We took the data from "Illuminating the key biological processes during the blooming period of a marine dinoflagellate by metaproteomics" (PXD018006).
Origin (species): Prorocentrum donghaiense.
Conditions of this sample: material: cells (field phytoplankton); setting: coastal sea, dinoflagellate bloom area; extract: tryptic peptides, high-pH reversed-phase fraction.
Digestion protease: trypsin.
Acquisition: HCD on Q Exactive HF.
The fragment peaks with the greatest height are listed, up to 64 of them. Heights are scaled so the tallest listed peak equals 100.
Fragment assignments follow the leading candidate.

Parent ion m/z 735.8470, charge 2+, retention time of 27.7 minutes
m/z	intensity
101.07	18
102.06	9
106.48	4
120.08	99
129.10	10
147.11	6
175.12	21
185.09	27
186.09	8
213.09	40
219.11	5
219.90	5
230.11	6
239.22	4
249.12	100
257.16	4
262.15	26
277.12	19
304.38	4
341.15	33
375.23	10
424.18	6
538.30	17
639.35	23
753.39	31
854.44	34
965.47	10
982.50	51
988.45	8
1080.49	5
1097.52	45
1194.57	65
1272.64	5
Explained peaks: 249.12 -> a2, 120.08 -> imm. F, 1194.57 -> y10, 982.50 -> y8, 1097.52 -> y9, 213.09 -> internal PD, 854.44 -> y7, 341.15 -> internal PDQ, 753.39 -> y6, 185.09 -> internal PD-CO, 262.15 -> y2, 639.35 -> y5, 175.12 -> y1, 277.12 -> b2, 101.07 -> imm. Q, 538.30 -> y4, 375.23 -> y3, 965.47 -> y8-NH3, 102.06 -> imm. E, 230.11 -> internal QT, 1080.49 -> y9-NH3
What it could be:
* FEPDQTNTYLSR (99%)
Mods: none; Molecular formula: C64H95N17O23; Monoisotopic mass: 1469.6787 Da; Precursor mass error: +0.5 ppm; Intensity explained: 91%; Cleavages seen: 10 of 11